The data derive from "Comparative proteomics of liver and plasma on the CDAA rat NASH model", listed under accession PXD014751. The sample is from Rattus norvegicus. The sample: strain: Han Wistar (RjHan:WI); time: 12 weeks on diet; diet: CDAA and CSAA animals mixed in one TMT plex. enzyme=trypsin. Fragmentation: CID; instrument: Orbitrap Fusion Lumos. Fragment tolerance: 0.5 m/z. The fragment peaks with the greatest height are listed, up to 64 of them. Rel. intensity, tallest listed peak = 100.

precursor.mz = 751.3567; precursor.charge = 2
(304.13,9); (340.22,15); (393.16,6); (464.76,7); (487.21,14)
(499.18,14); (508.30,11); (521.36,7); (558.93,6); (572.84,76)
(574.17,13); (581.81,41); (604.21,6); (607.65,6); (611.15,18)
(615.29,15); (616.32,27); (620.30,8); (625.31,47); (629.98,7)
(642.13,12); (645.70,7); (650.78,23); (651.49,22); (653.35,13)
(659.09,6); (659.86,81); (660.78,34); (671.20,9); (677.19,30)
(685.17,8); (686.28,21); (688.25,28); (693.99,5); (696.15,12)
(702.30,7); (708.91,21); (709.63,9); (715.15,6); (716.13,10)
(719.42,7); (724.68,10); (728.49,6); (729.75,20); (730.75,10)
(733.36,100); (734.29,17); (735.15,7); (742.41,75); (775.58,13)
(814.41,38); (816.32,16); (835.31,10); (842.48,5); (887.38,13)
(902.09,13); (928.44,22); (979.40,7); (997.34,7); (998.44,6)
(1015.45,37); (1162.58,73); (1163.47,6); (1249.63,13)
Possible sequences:
1. [TMT6plex]-EQQAQNSFSSF, probability 0.99
Monoisotopic mass: 1500.7048 Da
Mass error: -3.9 ppm
Matched intensity: 33%
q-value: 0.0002
Neutral mass: 1500.699 Da
Peaks accounted for:
340.22  y3
574.17  y5
688.25  y6
816.32  y7
887.38  y8
1015.45  y9
615.29  b3
686.28  b4
814.41  b5
928.44  b6
1162.58  b8
1249.63  b9
671.20  y6-17
487.21  y4 or b2
742.41  precursor-18^2
1163.47  b8 13C